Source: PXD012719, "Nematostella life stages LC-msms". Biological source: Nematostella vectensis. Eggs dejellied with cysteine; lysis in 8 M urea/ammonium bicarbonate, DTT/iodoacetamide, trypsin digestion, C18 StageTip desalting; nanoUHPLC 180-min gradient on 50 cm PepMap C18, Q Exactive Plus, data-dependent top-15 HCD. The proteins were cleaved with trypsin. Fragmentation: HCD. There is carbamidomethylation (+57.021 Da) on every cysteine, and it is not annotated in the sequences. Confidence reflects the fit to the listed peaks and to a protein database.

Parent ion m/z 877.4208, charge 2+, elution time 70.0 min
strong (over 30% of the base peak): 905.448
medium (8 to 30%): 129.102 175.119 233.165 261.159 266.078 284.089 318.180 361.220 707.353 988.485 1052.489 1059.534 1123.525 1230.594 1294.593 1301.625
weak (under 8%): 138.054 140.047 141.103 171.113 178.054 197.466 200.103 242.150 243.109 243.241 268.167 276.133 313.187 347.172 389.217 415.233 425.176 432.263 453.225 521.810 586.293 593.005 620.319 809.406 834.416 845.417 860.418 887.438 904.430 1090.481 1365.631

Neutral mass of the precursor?
Take the m/z, subtract 1.00728, multiply what remains by 2, and you get 1752.827 Da.

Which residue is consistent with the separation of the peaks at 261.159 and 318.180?
The gap amounts to 57.021; the matching residue is glycine (G) at residue mass 57.021.

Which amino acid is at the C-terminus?
Arginine (R).

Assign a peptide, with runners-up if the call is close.
#1 FLGAAGNAM(ox)PTSCVSVR: 0.99

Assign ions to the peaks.
internal LG	171.113
y1	175.119
internal GAA	200.103
a2	233.165
internal LGA	242.150
internal AGN	243.109
b2	261.159
internal LGAA	313.187
b3	318.180
y3	361.220
b4	389.217
y8^2	453.225
y5	620.319
y6	707.353
y8-18	887.438
y8	905.448
y9-64	988.485
y9	1052.489
y10	1123.525
y12-64	1230.594
y12	1294.593
y13-64	1301.625
y13	1365.631

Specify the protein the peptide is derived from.
UMOD/GP2/OIT3-like D8C domain-containing protein (NEMVEDRAFT_v1g239786, A7RPI5), residues 474 to 490.

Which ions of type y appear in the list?
y1, y3, y5, y6, y8, y9, y10, y12 and y13.

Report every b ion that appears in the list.
b2, b3 and b4.